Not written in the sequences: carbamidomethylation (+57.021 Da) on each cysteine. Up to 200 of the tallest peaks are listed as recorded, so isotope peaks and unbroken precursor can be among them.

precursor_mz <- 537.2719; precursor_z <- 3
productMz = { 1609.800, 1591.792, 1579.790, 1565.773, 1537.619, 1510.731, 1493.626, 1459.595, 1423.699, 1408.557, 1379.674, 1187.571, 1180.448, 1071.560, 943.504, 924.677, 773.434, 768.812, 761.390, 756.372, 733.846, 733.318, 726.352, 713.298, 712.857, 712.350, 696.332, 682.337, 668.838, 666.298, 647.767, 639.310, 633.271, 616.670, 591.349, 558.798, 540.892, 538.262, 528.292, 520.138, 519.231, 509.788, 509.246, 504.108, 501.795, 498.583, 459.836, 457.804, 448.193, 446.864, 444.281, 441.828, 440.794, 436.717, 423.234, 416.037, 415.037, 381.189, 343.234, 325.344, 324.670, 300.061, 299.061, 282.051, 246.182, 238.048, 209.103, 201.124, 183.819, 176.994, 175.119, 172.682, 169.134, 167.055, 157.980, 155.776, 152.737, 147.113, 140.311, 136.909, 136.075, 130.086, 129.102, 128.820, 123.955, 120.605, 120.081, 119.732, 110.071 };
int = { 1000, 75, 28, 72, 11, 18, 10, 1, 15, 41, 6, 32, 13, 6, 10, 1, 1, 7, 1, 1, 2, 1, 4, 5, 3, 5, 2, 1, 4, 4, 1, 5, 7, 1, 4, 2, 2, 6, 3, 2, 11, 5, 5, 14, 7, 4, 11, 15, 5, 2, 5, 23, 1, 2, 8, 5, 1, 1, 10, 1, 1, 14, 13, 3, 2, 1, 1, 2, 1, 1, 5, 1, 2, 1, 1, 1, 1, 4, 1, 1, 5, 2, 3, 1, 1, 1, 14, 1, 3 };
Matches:
1) VSHLLGINVTDFTR and a calcium ion in place of two protons (+37.947 Da), position not fixed by the fragments | tentative
Measured neutral mass: 1608.794 Da
Peaks accounted for: p at 1609.800 | b_11 at 1187.571 | y_13 at 1510.731 | y_12 at 1423.699 | immonium F at 120.081 | y_3 at 423.234 | y_1 at 175.119 | y_12(2+) at 712.350 | immonium H at 110.071 | y_12(2+) isotope at 712.857

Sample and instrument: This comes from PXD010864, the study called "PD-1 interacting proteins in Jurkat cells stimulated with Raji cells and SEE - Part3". Source organism: Homo sapiens. Experimental condition: strain: Jurkat T cells with Raji B cells; material: cell lysate; extract: Strep-Tactin affinity purification of PD-1 complexes. The peptides come from proteins digested with trypsin. Instrument | Orbitrap Fusion Lumos. Processing: isotope clusters collapsed and converted to charge 1; other peaks left as measured.